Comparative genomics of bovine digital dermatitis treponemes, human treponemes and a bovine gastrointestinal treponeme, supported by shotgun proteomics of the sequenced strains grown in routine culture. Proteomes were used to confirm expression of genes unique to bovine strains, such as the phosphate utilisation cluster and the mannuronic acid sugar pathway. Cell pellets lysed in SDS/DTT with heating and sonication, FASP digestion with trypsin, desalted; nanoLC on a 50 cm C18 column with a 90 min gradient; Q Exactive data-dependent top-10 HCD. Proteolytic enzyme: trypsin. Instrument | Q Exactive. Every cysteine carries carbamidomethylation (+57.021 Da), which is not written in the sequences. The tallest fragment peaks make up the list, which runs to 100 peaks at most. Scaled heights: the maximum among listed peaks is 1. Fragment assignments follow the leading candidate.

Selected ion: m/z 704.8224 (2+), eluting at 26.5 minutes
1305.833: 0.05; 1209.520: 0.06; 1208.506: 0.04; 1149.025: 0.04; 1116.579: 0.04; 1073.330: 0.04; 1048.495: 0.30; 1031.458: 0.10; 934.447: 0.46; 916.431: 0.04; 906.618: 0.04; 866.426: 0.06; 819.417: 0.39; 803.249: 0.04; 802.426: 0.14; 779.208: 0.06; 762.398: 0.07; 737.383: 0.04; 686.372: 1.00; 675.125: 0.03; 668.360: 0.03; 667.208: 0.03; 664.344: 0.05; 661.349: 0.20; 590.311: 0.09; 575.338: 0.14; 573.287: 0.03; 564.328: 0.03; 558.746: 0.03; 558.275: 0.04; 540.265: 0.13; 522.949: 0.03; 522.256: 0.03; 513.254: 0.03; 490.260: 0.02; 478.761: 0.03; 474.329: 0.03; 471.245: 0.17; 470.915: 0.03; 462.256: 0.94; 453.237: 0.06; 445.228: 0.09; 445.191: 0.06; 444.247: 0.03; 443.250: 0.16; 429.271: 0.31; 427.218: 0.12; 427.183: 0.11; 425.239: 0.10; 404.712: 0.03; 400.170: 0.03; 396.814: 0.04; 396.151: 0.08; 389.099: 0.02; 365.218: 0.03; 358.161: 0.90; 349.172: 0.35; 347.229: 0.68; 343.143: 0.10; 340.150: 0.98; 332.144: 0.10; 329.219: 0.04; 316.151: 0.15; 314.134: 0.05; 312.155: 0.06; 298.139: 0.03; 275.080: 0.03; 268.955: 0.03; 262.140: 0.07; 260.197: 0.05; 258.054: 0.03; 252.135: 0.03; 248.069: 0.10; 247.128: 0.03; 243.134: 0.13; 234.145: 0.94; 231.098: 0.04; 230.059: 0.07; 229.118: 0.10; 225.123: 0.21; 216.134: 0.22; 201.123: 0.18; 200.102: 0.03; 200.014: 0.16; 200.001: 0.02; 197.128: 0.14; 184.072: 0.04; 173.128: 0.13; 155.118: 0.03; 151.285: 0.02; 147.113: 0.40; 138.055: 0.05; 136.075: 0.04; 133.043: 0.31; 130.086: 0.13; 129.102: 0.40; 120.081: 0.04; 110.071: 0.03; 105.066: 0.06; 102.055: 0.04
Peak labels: 129.102 [y1-H2O] | 130.086 [y1-NH3] | 133.043 [immonium C(cam)] | 147.113 [y1] | 173.128 [a2] | 201.123 [b2] | 262.140 [y2] | 298.139 [internal ISD-H2O] | 316.151 [internal ISD] | 332.144 [y3-NH3] | 343.143 [b3-H2O] | 349.172 [y3] | 444.247 [y4-H2O] | 445.228 [y4-NH3] | 462.256 [y4] | 573.287 [y5-NH3] | 590.311 [y5] | 661.349 [y6] | 762.398 [y7] | 819.417 [y8] | 916.431 [y9-H2O] | 934.447 [y9] | 1031.458 [y10-NH3] | 1048.495 [y10] | 1208.506 [y11] | 1209.520 [y11 iso1]
What it could be:
  LSCNDGTAQISDK - firm, 99%
Modifications: only the fixed ones | Calculated mass: 1407.6300 Da | Explained intensity: 37% | Cleavages seen: 11 of 12 | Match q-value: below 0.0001 | Protein match: PASTA domain-containing protein (FUT82_09325, A0A0B7GWH7) | Residues: 327-339 | Measured neutral mass: 1407.630 Da